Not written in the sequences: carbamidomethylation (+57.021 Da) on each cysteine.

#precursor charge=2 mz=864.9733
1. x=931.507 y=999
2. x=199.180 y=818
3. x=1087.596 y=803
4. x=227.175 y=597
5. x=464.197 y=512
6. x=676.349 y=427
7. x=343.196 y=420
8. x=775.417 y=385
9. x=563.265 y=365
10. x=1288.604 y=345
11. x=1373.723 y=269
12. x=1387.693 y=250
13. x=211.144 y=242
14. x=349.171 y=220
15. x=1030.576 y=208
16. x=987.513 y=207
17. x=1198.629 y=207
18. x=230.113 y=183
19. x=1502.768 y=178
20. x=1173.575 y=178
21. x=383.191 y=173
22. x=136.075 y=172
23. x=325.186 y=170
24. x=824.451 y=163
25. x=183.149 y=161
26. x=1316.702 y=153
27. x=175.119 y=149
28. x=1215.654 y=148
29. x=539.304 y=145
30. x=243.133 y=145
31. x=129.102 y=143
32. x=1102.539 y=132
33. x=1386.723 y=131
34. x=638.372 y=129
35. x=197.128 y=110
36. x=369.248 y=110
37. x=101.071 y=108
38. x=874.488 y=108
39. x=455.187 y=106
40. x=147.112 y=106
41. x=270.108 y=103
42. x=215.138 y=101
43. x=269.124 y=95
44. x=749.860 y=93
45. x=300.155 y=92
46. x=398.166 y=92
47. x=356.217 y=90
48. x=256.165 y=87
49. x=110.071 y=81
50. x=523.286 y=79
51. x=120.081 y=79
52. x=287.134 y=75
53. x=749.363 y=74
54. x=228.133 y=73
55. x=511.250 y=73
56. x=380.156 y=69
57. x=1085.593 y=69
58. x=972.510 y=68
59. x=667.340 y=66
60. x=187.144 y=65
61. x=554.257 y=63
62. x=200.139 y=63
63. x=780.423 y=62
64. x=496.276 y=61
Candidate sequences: {"IIEGTQGVGVVLVDSDK": "50%", "ILEGTQGVGVVLVDSDK": "50%"}
I/L variants: identical fragment masses.
Fragment ions under the best match:
* 147.112 = y1+
* 349.171 = y3+
* 464.197 = y4+
* 563.265 = y5+
* 676.349 = y6+
* 775.417 = y7+
* 874.488 = y8+
* 931.507 = y9+
* 1030.576 = y10+
* 1087.596 = y11+
* 1215.654 = y12+
* 1316.702 = y13+
* 1373.723 = y14+
* 1502.768 = y15+
* 227.175 = b2+
* 356.217 = b3+
* 129.102 = y1-H2O+
* 1198.629 = y12-NH3+
* 496.276 = b5-H2O+
* 780.423 = b8-H2O+
* 199.180 = a2+
* 215.138 = int. IE-CO
* 230.113 = int. TQ
* 243.133 = int. IE
* 256.165 = int. VGV
* 269.124 = int. GTQ-H2O
* 287.134 = int. GTQ
* 300.155 = int. IEG
* 369.248 = int. GVVL
* 101.071 = immonium Q

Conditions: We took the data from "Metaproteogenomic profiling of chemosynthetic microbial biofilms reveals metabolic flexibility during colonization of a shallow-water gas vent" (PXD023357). Experimental condition: organism: microbial mat metagenome (Epsilon- and Gammaproteobacteria); material: filamentous microbial biofilm; setting: shallow-water marine gas vent, about 3 m depth; extract: total protein, Laemmli buffer and urea, in-gel trypsin digest; method: label-free nanoLC-MS/MS, C18, Q Exactive HF, data-dependent acquisition. Protease for the digest: trypsin.